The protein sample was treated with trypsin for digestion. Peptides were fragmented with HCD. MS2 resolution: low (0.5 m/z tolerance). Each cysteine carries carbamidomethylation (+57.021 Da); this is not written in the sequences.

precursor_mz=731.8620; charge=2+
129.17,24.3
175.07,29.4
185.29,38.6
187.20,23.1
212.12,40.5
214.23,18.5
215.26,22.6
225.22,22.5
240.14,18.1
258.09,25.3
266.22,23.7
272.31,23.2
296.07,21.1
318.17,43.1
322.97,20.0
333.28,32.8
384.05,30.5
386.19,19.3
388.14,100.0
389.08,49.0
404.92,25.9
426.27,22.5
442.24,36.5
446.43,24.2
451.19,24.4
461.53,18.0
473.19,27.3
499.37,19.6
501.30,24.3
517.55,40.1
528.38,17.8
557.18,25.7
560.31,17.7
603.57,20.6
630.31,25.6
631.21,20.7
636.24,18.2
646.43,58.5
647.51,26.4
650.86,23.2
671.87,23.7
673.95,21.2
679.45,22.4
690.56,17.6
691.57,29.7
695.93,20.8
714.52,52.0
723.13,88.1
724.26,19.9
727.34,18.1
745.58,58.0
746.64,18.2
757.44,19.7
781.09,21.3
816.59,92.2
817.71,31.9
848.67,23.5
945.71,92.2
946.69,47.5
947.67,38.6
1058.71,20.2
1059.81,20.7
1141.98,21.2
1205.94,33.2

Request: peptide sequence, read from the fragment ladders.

The precursor, m/z 731.8620 with charge state 2+, has neutral mass 1461.709 Da.

y series, C-terminal end first, starting from the mass of water plus a proton (19.018):
y1 175.07: +156.05 = R
y3 333.28: +158.21 = a mass that would fit A + S, or G + T
y4 446.43: +113.15 = L/I
y5 517.55: +71.12 = A
y6 646.43: +128.88 = E
y7 745.58: +99.15 = V
y8 816.59: +71.01 = A
y9 945.71: +129.12 = E
y10 1058.71: +113.00 = L/I
y11 1205.94: +147.23 = perhaps F, or M(+15.99)
Last y ion to whole peptide (MH+): 256.78 = a mass that would fit A + W, or C(+57.02) + P, or E + K/Q, or R + T

Putting the steps together: <gap 256.78><gap 147.23>LEAVEAL<gap 158.21>R. This is not a full sequence. L is written for L/I.

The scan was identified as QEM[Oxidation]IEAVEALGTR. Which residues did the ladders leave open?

QE accounts for the 256.78 gap (calc. 257.101).
M[Oxidation] accounts for the 147.23 gap (calc. 147.035).
GT accounts for the 158.21 gap (calc. 158.069).
The whole peptide comes to 1461.713 Da, against 1461.709 measured.

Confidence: 99%
Peak identities: 175.07 is y1, 240.14 is b2-H2O, 258.09 is b2, 333.28 is y3, 388.14 is b3-NH3, 446.43 is y4, 499.37 is y5-H2O, 501.30 is b4-NH3, 517.55 is y5, 603.57 is y11++, 630.31 is b5-NH3, 646.43 is y6, 723.13 is parent-H2O++, 745.58 is y7, 746.64 is y7 isotope, 816.59 is y8, 817.71 is y8 isotope, 945.71 is y9, 946.69 is y9 isotope, 1058.71 is y10, 1205.94 is y11